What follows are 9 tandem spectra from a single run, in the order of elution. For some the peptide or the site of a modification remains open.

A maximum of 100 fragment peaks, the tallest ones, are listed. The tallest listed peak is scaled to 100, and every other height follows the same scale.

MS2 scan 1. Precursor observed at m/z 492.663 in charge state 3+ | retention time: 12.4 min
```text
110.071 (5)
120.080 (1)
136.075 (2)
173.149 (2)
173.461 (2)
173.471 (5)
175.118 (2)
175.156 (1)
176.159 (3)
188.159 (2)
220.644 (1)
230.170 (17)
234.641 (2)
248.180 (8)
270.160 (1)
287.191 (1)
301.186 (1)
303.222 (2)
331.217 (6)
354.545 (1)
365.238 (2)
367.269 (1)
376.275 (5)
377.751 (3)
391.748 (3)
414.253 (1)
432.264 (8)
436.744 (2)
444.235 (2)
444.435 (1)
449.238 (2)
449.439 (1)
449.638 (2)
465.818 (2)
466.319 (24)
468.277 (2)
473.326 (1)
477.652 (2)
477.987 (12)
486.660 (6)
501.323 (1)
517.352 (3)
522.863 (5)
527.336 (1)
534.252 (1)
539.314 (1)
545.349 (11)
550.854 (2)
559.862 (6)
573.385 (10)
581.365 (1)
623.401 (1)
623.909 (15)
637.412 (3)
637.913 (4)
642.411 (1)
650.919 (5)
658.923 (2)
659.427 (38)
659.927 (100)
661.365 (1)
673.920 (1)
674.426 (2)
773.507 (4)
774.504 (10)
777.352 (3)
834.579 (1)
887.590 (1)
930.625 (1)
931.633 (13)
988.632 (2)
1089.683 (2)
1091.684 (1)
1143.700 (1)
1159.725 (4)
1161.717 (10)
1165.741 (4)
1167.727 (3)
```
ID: [TMT6plex]-TTIPTK[TMT6plex]K[TMT6plex]
ID confidence: firm
Competing matches: nothing close
Calculated mass: 1474.9691 Da
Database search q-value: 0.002
Identified fragments: 376.275 is y1 | 367.269 is y2 2+ | 834.579 is y3 | 931.633 is y4 | 466.319 is y4 2+ | 522.863 is y5 2+ | 573.385 is y6 2+ | 331.217 is b1 | 432.264 is b2 | 545.349 is b3 | 550.854 is b6 2+ | 414.253 is b2-H2O | 527.336 is b3-H2O | 303.222 is a1 | 517.352 is a3 | 486.660 is prec-H2O 3+ | 230.170 is cleaved tag

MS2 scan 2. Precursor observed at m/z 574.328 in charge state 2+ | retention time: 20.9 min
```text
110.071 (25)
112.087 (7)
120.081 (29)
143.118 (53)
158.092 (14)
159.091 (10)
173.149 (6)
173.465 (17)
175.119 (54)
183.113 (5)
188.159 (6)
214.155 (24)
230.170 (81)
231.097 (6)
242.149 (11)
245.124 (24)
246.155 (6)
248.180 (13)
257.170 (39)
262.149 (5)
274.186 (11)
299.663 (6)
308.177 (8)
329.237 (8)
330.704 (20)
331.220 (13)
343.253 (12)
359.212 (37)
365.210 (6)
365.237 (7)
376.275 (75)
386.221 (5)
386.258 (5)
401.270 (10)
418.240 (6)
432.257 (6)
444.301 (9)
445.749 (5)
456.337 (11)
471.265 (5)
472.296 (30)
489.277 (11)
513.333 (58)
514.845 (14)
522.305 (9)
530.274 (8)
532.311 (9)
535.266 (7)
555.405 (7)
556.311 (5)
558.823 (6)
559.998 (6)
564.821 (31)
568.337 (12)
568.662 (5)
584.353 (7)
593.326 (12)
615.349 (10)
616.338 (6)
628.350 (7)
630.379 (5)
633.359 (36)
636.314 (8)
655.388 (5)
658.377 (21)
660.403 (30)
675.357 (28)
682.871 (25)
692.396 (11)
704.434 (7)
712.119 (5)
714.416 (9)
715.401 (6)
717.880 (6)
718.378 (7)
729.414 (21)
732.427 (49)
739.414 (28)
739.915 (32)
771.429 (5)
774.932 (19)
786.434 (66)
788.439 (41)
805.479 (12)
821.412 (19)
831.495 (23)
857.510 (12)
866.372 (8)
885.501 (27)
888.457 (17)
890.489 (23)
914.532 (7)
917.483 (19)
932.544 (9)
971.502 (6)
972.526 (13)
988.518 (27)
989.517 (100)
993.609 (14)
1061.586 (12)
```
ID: [TMT6plex]-EIWAGVSR as its M+1 isotope
ID confidence: firm
Competing matches: nothing close
Calculated mass: 1145.6396 Da
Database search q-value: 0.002
Protein's organism: Chaetomium thermophilum
Identified fragments: 175.119 is y1 | 262.149 is y2 | 418.240 is y4 | 489.277 is y5 | 675.357 is y6 | 788.439 is y7 | 359.212 is b1 | 472.296 is b2 | 658.377 is b3 | 729.414 is b4 | 786.434 is b5 | 885.501 is b6 | 972.526 is b7 | 158.092 is y1-NH3 | 245.124 is y2-NH3 | 471.265 is y5-H2O | 331.220 is a1 | 444.301 is a2 | 630.379 is a3 | 857.510 is a6 | 564.821 is prec-H2O 2+ | 112.087 is R-NH3 immonium | 159.091 is W immonium | 230.170 is cleaved tag

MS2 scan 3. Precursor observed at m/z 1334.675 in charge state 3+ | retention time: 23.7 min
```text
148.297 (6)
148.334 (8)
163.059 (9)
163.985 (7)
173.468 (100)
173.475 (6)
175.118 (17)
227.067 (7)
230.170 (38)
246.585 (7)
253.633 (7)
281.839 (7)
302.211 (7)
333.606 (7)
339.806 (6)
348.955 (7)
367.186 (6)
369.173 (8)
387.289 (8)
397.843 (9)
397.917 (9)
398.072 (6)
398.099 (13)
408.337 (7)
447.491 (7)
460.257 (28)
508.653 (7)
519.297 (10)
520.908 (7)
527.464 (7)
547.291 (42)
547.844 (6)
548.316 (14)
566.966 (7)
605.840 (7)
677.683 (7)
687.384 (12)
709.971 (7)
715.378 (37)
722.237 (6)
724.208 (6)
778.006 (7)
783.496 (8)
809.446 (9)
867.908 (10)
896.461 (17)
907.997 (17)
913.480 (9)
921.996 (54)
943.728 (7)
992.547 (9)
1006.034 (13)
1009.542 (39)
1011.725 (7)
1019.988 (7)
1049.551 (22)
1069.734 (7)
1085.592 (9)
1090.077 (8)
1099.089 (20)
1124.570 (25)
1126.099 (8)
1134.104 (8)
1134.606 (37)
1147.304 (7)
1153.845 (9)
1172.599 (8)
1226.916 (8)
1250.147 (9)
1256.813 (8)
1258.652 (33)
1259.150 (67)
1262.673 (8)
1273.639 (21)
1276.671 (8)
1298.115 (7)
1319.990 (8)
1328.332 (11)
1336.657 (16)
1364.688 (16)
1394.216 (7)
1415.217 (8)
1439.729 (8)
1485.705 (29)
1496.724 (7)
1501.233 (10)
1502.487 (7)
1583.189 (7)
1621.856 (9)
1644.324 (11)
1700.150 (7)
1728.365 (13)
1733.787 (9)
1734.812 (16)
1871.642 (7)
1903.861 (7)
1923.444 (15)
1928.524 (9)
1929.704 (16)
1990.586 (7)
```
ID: [TMT6plex]-TESPAPTSTATPDK[TMT6plex]PASVAPGENPDDISFNPYIR as its M+1 isotope
ID confidence: firm
Competing matches: nothing close
Calculated mass: 4000.0108 Da
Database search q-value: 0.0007
Protein's organism: Chaetomium thermophilum
Identified fragments: 175.118 is y1 | 548.316 is y4 | 896.461 is y7 | 1009.542 is y8 | 1124.570 is y9 | 1336.657 is y11 | 1733.787 is y15 | 1258.652 is y21 2+ | 1364.688 is y23 2+ | 1415.217 is y24 2+ | 1501.233 is y26 2+ | 460.257 is b2 | 547.291 is b3 | 715.378 is b5 | 913.480 is b7 | 1172.599 is b10 | 1273.639 is b11 | 1485.705 is b13 | 921.996 is b14 2+ | 1006.034 is b16 2+ | 1049.551 is b17 2+ | 1099.089 is b18 2+ | 1134.606 is b19 2+ | 1496.724 is b26 2+ | 1250.147 is y21-NH3 2+ | 1090.077 is b18-H2O 2+ | 1126.099 is b19-NH3 2+ | 519.297 is a3 | 687.384 is a5 | 1328.332 is prec-H2O 3+ | 230.170 is cleaved tag | 1259.150 is y21 2+ 13C

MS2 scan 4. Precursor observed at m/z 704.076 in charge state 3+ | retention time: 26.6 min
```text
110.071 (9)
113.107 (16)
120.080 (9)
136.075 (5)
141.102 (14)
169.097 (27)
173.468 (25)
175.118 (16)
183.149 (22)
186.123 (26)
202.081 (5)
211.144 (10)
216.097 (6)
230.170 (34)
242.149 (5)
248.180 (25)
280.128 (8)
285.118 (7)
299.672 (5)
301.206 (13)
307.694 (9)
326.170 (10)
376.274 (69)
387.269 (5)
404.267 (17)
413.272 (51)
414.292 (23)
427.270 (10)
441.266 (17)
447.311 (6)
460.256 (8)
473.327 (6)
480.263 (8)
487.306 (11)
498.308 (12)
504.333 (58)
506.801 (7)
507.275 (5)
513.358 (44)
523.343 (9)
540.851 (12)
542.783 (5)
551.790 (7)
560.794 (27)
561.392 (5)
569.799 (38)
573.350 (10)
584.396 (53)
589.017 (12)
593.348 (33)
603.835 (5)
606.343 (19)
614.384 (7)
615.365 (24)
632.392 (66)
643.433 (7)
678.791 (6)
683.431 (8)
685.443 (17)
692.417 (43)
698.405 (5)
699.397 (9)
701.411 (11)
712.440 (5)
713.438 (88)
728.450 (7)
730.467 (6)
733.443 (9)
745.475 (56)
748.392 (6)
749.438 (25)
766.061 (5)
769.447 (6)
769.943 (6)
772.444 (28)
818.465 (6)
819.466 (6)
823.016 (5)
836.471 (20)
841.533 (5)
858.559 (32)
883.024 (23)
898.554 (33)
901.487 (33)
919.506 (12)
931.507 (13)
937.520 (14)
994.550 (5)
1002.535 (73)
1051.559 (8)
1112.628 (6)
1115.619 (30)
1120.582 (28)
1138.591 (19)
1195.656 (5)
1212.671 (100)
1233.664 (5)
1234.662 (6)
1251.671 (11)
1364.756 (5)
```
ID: [TMT6plex]-SYIVGSTNSLLLQQK[TMT6plex] as its M+1 isotope
ID confidence: good
Competing matches: nothing close
Calculated mass: 2108.2247 Da
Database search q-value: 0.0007
Protein's organism: Chaetomium thermophilum
Identified fragments: 376.274 is y1 | 504.333 is y2 | 632.392 is y3 | 745.475 is y4 | 858.559 is y5 | 480.263 is b2 | 593.348 is b3 | 692.417 is b4 | 749.438 is b5 | 836.471 is b6 | 937.520 is b7 | 1051.559 is b8 | 1138.591 is b9 | 1251.671 is b10 | 1364.756 is b11 | 487.306 is y2-NH3 | 614.384 is y3-H2O | 615.365 is y3-NH3 | 728.450 is y4-NH3 | 841.533 is y5-NH3 | 818.465 is b6-H2O | 919.506 is b7-H2O | 1120.582 is b9-H2O | 1233.664 is b10-H2O | 136.075 is Y immonium | 230.170 is cleaved tag | 819.466 is b6-H2O 13C | 1234.662 is b10-H2O 13C

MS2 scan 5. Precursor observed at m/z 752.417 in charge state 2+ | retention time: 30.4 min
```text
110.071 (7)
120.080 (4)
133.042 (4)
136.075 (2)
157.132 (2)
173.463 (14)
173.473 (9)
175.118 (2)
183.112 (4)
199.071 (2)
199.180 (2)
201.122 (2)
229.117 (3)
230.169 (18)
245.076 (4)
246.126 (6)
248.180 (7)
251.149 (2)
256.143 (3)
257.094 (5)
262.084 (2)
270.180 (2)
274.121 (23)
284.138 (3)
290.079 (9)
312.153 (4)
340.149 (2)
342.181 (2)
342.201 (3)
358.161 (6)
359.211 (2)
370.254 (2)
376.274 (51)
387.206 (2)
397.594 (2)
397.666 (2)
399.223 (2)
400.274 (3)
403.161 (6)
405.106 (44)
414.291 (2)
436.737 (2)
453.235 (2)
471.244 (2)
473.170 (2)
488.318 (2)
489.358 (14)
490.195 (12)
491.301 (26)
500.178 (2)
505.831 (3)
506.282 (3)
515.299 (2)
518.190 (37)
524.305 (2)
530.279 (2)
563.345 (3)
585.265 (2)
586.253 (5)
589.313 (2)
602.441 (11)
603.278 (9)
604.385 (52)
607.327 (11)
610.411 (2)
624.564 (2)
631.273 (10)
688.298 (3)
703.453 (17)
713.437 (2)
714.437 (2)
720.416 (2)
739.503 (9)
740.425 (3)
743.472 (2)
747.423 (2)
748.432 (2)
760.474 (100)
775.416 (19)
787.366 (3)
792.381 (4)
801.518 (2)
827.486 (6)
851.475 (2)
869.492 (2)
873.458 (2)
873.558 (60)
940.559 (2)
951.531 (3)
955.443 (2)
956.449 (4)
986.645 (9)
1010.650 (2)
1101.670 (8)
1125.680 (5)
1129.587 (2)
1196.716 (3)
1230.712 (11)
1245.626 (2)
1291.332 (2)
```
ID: IC[Carbamidomethyl]EDILGVLDK[TMT6plex]
ID confidence: firm
Competing matches: nothing close
Calculated mass: 1502.8217 Da
Protein's organism: Chaetomium thermophilum
Identified fragments: 376.274 is y1 | 491.301 is y2 | 604.385 is y3 | 703.453 is y4 | 760.474 is y5 | 873.558 is y6 | 986.645 is y7 | 1101.670 is y8 | 1230.712 is y9 | 274.121 is b2 | 403.161 is b3 | 518.190 is b4 | 631.273 is b5 | 500.178 is b4-H2O | 246.126 is a2 | 490.195 is a4 | 603.278 is a5 | 201.122 is internal DI-CO | 229.117 is internal DI | 245.076 is internal ED | 262.084 is internal C[Carbamidomethyl]E-CO | 270.180 is internal LGV | 290.079 is internal C[Carbamidomethyl]E | 340.149 is internal EDI-H2O | 342.201 is internal DIL | 358.161 is internal EDI | 399.223 is internal DILG | 405.106 is internal C[Carbamidomethyl]ED | 471.244 is internal EDIL | 133.042 is C(cam) immonium | 230.169 is cleaved tag

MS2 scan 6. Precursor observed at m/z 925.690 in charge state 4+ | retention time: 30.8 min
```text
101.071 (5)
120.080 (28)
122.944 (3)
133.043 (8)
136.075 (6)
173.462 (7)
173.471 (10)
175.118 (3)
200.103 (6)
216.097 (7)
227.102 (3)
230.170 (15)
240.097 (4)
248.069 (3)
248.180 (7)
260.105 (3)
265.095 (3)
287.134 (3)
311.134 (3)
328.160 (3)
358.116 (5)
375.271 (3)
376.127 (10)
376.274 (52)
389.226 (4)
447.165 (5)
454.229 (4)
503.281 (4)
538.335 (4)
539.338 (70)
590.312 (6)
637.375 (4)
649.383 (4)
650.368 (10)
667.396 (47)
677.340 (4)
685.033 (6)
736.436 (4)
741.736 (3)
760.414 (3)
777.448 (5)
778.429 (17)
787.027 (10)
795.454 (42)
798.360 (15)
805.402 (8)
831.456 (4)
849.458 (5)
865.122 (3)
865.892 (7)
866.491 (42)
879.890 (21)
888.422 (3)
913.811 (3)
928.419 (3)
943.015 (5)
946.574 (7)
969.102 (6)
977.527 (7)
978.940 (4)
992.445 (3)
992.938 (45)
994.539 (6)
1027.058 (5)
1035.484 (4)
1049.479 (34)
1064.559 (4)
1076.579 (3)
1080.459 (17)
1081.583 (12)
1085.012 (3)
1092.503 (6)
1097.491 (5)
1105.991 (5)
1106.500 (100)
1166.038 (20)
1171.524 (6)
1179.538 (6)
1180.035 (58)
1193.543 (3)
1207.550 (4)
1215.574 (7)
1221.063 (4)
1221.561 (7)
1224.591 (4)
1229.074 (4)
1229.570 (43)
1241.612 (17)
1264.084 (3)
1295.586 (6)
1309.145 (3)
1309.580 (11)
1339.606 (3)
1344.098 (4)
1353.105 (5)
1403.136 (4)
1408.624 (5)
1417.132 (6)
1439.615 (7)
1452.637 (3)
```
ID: [TMT6plex]-SWSSQC[Carbamidomethyl]DLMDRYPELNFVC[Carbamidomethyl]SQAQQYK[TMT6plex] as its M+1 isotope
ID confidence: firm
Competing matches: nothing close
Calculated mass: 3697.7369 Da
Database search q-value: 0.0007
Protein's organism: Chaetomium thermophilum
Identified fragments: 376.274 is y1 | 539.338 is y2 | 667.396 is y3 | 795.454 is y4 | 866.491 is y5 | 1081.583 is y7 | 1241.612 is y8 | 503.281 is b2 | 590.312 is b3 | 677.340 is b4 | 805.402 is b5 | 1080.459 is b7 | 1193.543 is b8 | 1439.615 is b10 | 798.360 is b11 2+ | 879.890 is b12 2+ | 928.419 is b13 2+ | 992.938 is b14 2+ | 1049.479 is b15 2+ | 1106.500 is b16 2+ | 1180.035 is b17 2+ | 1229.570 is b18 2+ | 1309.580 is b19 2+ | 1353.105 is b20 2+ | 1417.132 is b21 2+ | 1452.637 is b22 2+ | 649.383 is y3-H2O | 650.368 is y3-NH3 | 777.448 is y4-H2O | 778.429 is y4-NH3 | 849.458 is y5-NH3 | 977.527 is y6-NH3 | 1064.559 is y7-NH3 | 1224.591 is y8-NH3 | 1097.491 is b16-H2O 2+ | 1171.524 is b17-NH3 2+ | 1221.063 is b18-NH3 2+ | 1344.098 is b20-H2O 2+ | 1408.624 is b21-NH3 2+ | 200.103 is internal QA | 216.097 is internal SQ | 227.102 is internal PE | 248.069 is internal C[Carbamidomethyl]S | 260.105 is internal VC[Carbamidomethyl] | 287.134 is internal SQA | 328.160 is internal QAQ | 358.116 is internal SQC[Carbamidomethyl]-H2O | 376.127 is internal SQC[Carbamidomethyl] | 447.165 is internal C[Carbamidomethyl]SQA | 454.229 is internal PELN | 101.071 is Q immonium | 120.080 is F immonium | 133.043 is C(cam) immonium | 136.075 is Y immonium | 230.170 is cleaved tag | 1221.561 is b18-NH3 2+ 13C

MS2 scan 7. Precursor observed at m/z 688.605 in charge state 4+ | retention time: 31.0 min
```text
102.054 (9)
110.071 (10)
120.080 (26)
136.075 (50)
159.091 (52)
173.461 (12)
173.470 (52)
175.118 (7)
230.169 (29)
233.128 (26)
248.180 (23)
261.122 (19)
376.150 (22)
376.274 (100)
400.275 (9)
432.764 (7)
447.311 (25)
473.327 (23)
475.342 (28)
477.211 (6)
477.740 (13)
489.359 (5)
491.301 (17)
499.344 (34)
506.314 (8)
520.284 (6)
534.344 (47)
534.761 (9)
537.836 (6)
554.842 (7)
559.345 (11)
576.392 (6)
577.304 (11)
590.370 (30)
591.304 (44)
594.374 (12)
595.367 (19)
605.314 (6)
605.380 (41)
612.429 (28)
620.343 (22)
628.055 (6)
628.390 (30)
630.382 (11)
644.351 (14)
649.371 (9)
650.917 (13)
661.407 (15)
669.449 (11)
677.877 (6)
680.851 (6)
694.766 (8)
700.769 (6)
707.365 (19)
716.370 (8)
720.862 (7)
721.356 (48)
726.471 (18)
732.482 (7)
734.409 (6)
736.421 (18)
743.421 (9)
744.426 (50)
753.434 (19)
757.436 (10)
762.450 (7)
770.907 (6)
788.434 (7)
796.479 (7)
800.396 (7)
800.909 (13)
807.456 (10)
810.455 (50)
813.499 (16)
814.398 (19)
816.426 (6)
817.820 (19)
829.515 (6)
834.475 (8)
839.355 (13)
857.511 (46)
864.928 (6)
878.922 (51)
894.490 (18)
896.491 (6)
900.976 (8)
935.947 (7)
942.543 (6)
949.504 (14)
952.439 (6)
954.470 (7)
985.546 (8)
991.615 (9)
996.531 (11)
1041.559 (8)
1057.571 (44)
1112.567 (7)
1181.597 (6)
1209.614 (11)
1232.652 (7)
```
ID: [TMT6plex]-VAVIGGSEDYTGAPYFSAMASAK[TMT6plex] as its M+1 isotope
ID confidence: firm
Competing matches: nothing close
Calculated mass: 2749.4039 Da
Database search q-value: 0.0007
Protein's organism: Chaetomium thermophilum
Identified fragments: 376.274 is y1 | 447.311 is y2 | 534.344 is y3 | 605.380 is y4 | 736.421 is y5 | 807.456 is y6 | 894.490 is y7 | 1041.559 is y8 | 400.275 is b2 | 499.344 is b3 | 612.429 is b4 | 669.449 is b5 | 726.471 is b6 | 813.499 is b7 | 942.543 is b8 | 1057.571 is b9 | 102.054 is E immonium | 120.080 is F immonium | 136.075 is Y immonium | 230.169 is cleaved tag

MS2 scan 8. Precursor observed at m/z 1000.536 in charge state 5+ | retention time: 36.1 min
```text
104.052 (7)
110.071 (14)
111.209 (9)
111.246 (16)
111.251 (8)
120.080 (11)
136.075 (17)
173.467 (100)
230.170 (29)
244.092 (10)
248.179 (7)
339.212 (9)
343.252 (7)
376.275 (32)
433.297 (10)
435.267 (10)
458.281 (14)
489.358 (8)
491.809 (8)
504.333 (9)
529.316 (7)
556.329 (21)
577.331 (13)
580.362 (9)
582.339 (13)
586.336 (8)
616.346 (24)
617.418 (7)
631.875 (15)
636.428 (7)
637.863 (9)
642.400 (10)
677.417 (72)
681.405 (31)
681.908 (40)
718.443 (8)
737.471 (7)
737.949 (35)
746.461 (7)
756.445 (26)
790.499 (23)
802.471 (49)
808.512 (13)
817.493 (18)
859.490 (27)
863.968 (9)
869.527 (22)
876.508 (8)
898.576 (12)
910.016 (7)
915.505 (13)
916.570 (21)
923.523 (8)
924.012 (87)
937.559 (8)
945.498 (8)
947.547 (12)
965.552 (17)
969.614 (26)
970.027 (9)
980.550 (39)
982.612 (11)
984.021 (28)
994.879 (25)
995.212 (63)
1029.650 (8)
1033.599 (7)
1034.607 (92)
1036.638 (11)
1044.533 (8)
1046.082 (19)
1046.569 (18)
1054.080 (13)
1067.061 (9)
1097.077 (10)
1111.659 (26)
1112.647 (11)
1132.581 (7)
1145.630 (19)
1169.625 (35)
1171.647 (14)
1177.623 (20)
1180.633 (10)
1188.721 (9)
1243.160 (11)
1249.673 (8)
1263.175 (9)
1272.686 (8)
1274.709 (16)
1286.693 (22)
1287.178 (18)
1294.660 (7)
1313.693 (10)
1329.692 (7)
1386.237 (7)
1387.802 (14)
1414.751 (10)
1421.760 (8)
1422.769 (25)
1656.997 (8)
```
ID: [TMT6plex]-AAIRDPNPVVVLENELM[Oxidation]YGVSFPMSEAAQK[TMT6plex]DDFVLPFGK[TMT6plex] as its M+1 isotope
ID confidence: tentative
Competing matches: [TMT6plex]-AAIRDPNPVVVLENELMYGVSFPM[Oxidation]SEAAQK[TMT6plex]DDFVLPFGK[TMT6plex] as its M+1 isotope (tentative)
Localization is not certain.
Protein's organism: Chaetomium thermophilum
Identified fragments (top candidate): 376.275 is y1 | 433.297 is y2 | 580.362 is y3 | 677.417 is y4 | 339.212 is y4 2+ | 790.499 is y5 | 1036.638 is y7 | 876.508 is y11 2+ | 947.547 is y13 2+ | 1169.625 is y17 2+ | 1243.160 is y18 2+ | 1286.693 is y19 2+ | 756.445 is b5 | 582.339 is b9 2+ | 631.875 is b10 2+ | 681.405 is b11 2+ | 737.949 is b12 2+ | 802.471 is b13 2+ | 859.490 is b14 2+ | 924.012 is b15 2+ | 980.550 is b16 2+ | 1054.080 is b17 2+ | 1249.673 is y9-NH3 | 1046.569 is y15-H2O 2+ | 915.505 is b15-NH3 2+ | 104.052 is M immonium | 120.080 is F immonium | 136.075 is Y immonium | 230.170 is cleaved tag | 681.908 is b11 2+ 13C

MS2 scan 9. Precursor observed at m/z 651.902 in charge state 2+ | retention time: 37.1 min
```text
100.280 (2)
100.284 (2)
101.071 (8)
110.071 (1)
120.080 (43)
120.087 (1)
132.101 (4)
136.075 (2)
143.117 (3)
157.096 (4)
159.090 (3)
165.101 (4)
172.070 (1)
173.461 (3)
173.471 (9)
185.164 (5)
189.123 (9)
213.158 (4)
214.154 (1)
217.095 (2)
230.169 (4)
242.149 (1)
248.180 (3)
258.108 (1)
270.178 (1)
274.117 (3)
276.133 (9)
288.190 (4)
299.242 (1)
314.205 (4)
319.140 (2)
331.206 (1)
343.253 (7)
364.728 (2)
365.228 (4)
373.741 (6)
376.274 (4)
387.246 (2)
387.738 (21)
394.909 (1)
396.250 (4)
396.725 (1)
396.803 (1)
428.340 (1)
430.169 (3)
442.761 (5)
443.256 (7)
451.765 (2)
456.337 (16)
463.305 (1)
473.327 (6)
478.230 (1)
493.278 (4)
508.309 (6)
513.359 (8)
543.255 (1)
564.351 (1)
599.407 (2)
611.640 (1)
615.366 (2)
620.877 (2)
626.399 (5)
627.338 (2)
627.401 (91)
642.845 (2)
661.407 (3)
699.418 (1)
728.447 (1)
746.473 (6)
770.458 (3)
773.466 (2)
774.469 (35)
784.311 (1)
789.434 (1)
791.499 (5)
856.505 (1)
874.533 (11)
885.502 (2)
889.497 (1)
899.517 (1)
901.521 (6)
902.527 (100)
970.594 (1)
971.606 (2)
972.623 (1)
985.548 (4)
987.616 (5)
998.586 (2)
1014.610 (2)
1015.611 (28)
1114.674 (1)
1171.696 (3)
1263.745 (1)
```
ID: [TMT6plex]-LLGNFQLVGI
ID confidence: firm
Competing matches: nothing close
Calculated mass: 1301.7910 Da
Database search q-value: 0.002
Protein's organism: Chaetomium thermophilum
Identified fragments: 132.101 is y1 | 189.123 is y2 | 288.190 is y3 | 343.253 is b1 | 456.337 is b2 | 513.359 is b3 | 627.401 is b4 | 774.469 is b5 | 902.527 is b6 | 1015.611 is b7 | 1114.674 is b8 | 1171.696 is b9 | 270.178 is y3-H2O | 885.502 is b6-NH3 | 998.586 is b7-NH3 | 428.340 is a2 | 599.407 is a4 | 746.473 is a5 | 874.533 is a6 | 987.616 is a7 | 157.096 is internal VG | 172.070 is internal GN | 185.164 is internal LV-CO | 213.158 is internal LV | 214.154 is internal QL-CO | 242.149 is internal QL | 276.133 is internal FQ | 319.140 is internal GNF | 101.071 is Q immonium | 120.080 is F immonium | 230.169 is cleaved tag

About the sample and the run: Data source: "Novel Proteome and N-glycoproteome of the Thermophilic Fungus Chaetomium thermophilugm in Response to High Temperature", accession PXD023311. Species sampled: Thermochaetoides thermophila. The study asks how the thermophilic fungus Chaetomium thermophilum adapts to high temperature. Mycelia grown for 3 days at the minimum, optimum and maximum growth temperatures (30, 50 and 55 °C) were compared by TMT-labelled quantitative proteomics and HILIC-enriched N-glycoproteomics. Sample conditions: strain: CGMCC 3.17990; material: mycelium; medium: CCM medium; time: 3 days growth; temperature: 30, 50 and 55 °C mixed in one TMT set; fraction: 11. The protease used was trypsin. Which instrument and fragmentation? Q Exactive Plus and HCD.